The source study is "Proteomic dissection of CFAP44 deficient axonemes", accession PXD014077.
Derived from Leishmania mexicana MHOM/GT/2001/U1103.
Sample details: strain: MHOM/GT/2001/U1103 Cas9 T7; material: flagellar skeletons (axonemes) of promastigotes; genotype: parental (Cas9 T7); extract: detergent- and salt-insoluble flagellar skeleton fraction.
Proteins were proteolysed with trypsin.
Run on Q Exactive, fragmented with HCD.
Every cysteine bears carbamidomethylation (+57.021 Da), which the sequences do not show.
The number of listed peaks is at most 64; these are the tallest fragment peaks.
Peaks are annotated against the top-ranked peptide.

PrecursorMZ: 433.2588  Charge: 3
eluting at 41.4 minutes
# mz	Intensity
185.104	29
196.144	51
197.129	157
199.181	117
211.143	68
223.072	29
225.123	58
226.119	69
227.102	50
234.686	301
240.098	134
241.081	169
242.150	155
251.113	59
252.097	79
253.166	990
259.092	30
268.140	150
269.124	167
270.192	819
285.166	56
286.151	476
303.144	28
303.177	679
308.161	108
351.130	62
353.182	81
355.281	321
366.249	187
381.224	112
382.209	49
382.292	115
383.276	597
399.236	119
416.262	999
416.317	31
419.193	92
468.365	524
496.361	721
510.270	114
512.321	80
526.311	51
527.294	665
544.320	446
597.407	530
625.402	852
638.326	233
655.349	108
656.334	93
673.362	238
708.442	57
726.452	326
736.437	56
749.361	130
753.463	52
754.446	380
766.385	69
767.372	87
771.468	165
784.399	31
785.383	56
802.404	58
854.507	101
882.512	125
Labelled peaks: {"int. EE-H2O": 241.08, "int. QL": 242.15, "b2-NH3": 253.17, "int. EE": 259.09, "b2": 270.19, "y2-H2O": 285.17, "y2-NH3": 286.15, "y2": 303.18, "a3": 355.28, "b3-NH3": 366.25, "b3": 383.28, "y3-NH3": 399.24, "y3": 416.26, "a4": 468.37, "b4": 496.36, "int. RLLE": 512.32, "y4-H2O": 526.31, "y4-NH3": 527.29, "y4": 544.32, "a5": 597.41, "b5": 625.40, "y5-H2O": 655.35, "y5-NH3": 656.33, "y5": 673.36, "a6": 726.45, "b6-H2O": 736.44, "b6": 754.45, "y6-H2O": 784.40, "y6-NH3": 785.38, "y6": 802.40, "a7": 854.51, "b7": 882.51}
Possible peptides:
1) LRLLEEQLQR | firm
Modified residues: none
Formula: C56H100N18O17
Theoretical neutral mass: 1296.7514 Da
Precursor error: +2.5 ppm
Bond coverage: 7 of 9
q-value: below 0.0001
From protein: Dynein heavy chain, cytoplasmic (LMXM_25_0980, E9AXH6)
Protein positions: 314-323
Measured neutral mass: 1296.755 Da
Order not fixed by the main ion series: L1-R2, Q9-R10